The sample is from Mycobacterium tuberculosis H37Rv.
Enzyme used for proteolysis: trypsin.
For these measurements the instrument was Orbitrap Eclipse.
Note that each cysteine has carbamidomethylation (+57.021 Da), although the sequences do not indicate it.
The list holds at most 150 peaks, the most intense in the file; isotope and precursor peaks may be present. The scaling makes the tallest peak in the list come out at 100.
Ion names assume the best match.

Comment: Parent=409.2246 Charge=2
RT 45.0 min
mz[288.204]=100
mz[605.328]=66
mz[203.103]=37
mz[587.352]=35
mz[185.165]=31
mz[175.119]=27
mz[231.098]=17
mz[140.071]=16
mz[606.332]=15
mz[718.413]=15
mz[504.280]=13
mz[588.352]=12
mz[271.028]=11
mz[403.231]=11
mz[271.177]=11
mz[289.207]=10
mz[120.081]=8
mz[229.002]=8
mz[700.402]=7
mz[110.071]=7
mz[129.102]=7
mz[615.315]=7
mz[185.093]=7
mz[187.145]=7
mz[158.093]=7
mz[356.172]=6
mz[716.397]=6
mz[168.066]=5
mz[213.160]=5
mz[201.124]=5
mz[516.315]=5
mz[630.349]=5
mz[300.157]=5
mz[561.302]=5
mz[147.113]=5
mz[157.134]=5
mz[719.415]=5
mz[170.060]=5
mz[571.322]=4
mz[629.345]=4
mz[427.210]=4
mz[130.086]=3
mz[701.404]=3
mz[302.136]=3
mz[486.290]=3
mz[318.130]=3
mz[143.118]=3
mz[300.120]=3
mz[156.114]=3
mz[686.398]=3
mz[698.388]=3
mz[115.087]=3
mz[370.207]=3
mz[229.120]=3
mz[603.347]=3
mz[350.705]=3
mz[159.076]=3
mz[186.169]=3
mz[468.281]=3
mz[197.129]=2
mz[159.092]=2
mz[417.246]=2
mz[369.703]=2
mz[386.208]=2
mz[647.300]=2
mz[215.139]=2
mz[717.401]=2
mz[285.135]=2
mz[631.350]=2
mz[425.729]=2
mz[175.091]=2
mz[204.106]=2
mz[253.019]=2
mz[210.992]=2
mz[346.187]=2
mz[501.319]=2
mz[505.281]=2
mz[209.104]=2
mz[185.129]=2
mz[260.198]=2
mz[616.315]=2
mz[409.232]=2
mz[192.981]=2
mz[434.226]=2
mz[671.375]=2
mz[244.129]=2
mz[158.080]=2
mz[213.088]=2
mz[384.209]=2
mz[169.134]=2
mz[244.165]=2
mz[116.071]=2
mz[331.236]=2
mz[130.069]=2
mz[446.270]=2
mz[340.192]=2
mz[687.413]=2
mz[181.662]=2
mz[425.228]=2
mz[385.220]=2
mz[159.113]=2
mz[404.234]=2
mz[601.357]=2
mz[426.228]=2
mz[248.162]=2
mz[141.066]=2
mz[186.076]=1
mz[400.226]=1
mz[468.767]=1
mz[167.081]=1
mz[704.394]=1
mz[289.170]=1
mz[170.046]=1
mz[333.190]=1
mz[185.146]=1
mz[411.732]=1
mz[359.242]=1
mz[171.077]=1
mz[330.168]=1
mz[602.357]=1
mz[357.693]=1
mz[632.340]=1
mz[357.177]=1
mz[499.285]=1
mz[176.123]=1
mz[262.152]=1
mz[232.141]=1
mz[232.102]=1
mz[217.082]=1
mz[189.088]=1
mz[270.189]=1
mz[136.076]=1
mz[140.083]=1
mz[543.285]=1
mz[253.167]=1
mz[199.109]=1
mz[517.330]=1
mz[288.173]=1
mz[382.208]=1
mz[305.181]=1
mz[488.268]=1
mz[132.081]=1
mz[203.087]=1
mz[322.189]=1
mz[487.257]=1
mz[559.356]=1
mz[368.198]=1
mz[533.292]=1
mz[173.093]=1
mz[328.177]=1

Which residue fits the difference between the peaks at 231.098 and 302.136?
The gap equals 71.038 and corresponds to alanine (A), which has a residue mass of 71.037.

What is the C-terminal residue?
R, arginine.

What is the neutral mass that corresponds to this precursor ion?
816.435 Da, obtained as 2 × (m/z − 1.00728).

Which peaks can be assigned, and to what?
m/z 157.13: internal AI-CO
m/z 158.09: y_1-NH3
m/z 175.12: y_1
m/z 176.12: y_1+i
m/z 185.13: internal AI
m/z 201.12: internal ID-CO
m/z 203.10: a_2
m/z 204.11: a_2+i
m/z 213.09: b_2-H2O
m/z 229.12: internal ID
m/z 231.10: b_2
m/z 232.10: b_2+i
m/z 271.18: y_2-NH3
m/z 288.20: y_2
m/z 289.21: y_2+i
m/z 300.16: internal AID
m/z 302.14: b_3
m/z 385.22: y_3-H2O
m/z 386.21: y_3-NH3
m/z 403.23: y_3
m/z 404.23: y_3+i
m/z 499.29: y_4-NH3
m/z 516.32: y_4
m/z 587.35: y_5
m/z 588.35: y_5+i
m/z 698.39: y_6-H2O
m/z 716.40: y_6
m/z 717.40: y_6+i

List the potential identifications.
1) TEAIDIR: 0.99
Probable co-eluting peptide: VLTSELR, 2+, precursor 409.24. Ions: b_2 213.16, y_3 417.25, y_4 504.28, y_5 605.33, y_6 718.41